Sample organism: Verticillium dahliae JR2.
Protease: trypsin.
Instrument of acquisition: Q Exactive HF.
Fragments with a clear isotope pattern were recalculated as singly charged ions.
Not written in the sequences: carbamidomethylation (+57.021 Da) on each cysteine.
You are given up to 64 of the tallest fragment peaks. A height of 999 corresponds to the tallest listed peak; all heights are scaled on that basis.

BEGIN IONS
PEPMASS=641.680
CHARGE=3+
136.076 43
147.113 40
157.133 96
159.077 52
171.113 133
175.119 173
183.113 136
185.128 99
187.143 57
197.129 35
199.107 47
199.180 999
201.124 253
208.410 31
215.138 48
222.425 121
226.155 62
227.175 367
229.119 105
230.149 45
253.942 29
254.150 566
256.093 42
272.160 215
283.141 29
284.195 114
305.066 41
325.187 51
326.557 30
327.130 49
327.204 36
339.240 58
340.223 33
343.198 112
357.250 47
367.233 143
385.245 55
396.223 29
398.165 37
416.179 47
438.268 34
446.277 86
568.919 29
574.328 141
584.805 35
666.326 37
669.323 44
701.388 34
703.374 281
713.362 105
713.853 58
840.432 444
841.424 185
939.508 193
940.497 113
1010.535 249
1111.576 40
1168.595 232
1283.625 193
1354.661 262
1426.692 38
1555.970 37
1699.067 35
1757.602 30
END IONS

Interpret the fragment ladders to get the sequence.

The neutral mass is 1922.018 Da for the 3+ precursor at m/z 641.680.

Here is the y series, read from the C-terminus and starting from water plus a proton (19.018):
y1 175.119: +156.101 = R
y 446.277: +271.158 = a gap, not read here
y 574.328: +128.051 = Q
y 703.374: +129.046 = E
y 840.432: +137.058 = H
y 939.508: +99.076 = V
y 1010.535: +71.027 = A
y 1111.576: +101.041 = T
y 1168.595: +57.019 = G
y 1283.625: +115.030 = D
y 1354.661: +71.036 = A
Going from the last y ion to the whole peptide (MH+): 568.36 = a gap, not read here

b ladder from the N-terminus, baseline proton = 1.007:
b2 227.175: +226.168 = a gap consistent with L/I + L/I
b3 284.195: +57.020 = G
b4 385.245: +101.050 = T

Between the cleavages of b 385.245 and y 1354.661, by the precursor mass: 184.13 = tentatively A + L/I, order unknown

Putting the steps together: {226.168}GT{184.13}ADGTAVHEQ{271.158}R. This is not a full sequence.

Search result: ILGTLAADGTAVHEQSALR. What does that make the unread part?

IL weighs 226.168, for the gap of 226.168.
LA weighs 184.121, for the gap of 184.13.
SAL weighs 271.153, for the gap of 271.158.
Its calculated mass is 1922.022 Da, and the precursor gives 1922.018.

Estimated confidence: high
Peak assignments: 175.119 = y1, 446.277 = y4, 574.328 = y5, 703.374 = y6, 840.432 = y7, 939.508 = y8, 1010.535 = y9, 1111.576 = y10, 1168.595 = y11, 584.805 = y11^2+, 1283.625 = y12, 1354.661 = y13, 713.362 = y14^2+, 227.175 = b2, 284.195 = b3, 385.245 = b4, 669.323 = y13-NH3^2+, 367.233 = b4-H2O, 199.180 = a2, 357.250 = a4, 157.133 = internal-LA-CO, 159.077 = internal-GT, 171.113 = internal-LG, 185.128 = internal-LA, 187.143 = internal-TL-CO, 197.129 = internal-TL-H2O, 215.138 = internal-TL, 254.150 = internal-LGT-H2O, 272.160 = internal-LGT, 343.198 = internal-GTLA, 416.179 = internal-EQSA